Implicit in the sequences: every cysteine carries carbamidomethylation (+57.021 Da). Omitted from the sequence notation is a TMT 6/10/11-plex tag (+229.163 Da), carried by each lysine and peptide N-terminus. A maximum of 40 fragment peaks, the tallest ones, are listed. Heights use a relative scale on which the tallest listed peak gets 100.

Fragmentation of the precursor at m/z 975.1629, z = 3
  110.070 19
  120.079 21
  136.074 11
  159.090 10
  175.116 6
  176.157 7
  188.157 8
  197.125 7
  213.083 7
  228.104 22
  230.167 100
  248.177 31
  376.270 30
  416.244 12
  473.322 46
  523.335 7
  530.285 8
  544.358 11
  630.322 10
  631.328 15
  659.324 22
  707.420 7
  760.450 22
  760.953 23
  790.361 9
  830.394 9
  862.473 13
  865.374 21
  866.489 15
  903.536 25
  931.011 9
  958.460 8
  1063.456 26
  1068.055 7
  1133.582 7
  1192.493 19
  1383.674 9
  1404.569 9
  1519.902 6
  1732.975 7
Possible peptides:
* WNEMGTDEPDLSLFRPVYAPK	confident
Modifications: only the fixed ones | Elemental formula: C128[13C]8H205N29[15N]2O38S | Calculated monoisotopic mass: 2922.4992 Da | Precursor mass error: -11.0 ppm | From protein: TBC1 domain family, member 19 (Tbc1d19, Q8VDV7) | Protein's organism: Mus musculus | Observed mass: 2922.467 Da | Residues whose order the peaks leave open: G5-D7, P9-D10, L11-R15, P16-V17
Peak labels: 376.270 y1; 473.322 y2; 544.358 y3; 707.420 y4; 903.536 y6; 1519.902 y11; 760.450 y11^2; 866.489 y13^2; 931.011 y14^2; 416.244 b1; 530.285 b2; 659.324 b3; 790.361 b4; 1063.456 b7; 1192.493 b8; 1404.569 b10; 631.328 a3; 197.125 internal-PV; 213.083 internal-PD; 120.079 imm. F; 136.074 imm. Y; 159.090 imm. W; 230.167 tag ion; 760.953 y11^2 isotope

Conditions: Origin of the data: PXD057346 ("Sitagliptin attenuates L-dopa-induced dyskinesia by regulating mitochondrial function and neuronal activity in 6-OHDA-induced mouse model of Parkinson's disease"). This sample is of Mus musculus origin. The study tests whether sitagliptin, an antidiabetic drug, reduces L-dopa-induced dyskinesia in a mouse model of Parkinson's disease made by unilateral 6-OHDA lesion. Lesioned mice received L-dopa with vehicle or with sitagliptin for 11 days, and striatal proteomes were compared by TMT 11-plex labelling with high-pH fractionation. Sample details: run type: fraction series; material: striatum; mixed conditions: vehicle + L-dopa and sitagliptin + L-dopa; fraction: fraction 09. Enzyme: trypsin. For these measurements the instrument was Orbitrap Exploris 240 and fragmentation was done by HCD.